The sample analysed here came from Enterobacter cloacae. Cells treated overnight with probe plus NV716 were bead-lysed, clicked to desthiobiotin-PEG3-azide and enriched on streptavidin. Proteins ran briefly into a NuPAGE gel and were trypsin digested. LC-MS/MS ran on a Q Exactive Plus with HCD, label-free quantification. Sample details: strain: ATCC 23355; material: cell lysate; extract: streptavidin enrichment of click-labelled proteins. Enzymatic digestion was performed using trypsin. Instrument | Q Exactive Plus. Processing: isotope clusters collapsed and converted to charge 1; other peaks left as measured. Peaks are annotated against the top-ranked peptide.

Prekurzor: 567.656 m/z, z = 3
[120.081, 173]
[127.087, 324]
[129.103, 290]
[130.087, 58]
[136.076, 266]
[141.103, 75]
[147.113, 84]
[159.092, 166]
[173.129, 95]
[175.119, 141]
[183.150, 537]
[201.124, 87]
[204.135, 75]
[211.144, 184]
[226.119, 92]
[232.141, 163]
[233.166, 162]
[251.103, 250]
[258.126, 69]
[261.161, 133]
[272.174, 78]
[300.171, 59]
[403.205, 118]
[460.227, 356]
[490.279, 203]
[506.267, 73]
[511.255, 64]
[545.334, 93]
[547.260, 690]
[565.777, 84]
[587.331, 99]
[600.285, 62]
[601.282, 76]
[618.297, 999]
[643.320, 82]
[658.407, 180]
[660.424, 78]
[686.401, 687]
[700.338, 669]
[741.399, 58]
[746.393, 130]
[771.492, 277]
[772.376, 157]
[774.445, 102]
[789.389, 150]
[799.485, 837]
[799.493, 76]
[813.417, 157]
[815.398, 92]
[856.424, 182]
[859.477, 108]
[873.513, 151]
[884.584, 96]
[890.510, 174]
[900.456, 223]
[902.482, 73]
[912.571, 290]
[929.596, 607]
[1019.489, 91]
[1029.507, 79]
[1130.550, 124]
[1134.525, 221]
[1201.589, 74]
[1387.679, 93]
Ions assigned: 618.297 = y8, 799.485 = b7, 547.260 = y7, 686.401 = b6, 460.227 = y6, 127.087 = b2-NH3++, 912.571 = b8, 771.492 = a7, 136.076 = imm. Y, 490.279 = b4, 658.407 = a6, 232.141 = y2, 772.376 = y9-NH3, 175.119 = y1, 403.205 = y5, 587.331 = b5, 902.482 = y10, 600.285 = y8-H2O
First choice: RIGYPVIIK(carb)ASGGGGGR
Confidence: very likely
PTMs: carbamylation on K9 | Matched intensity: 46% | Residues whose order the peaks leave open: R1-Y4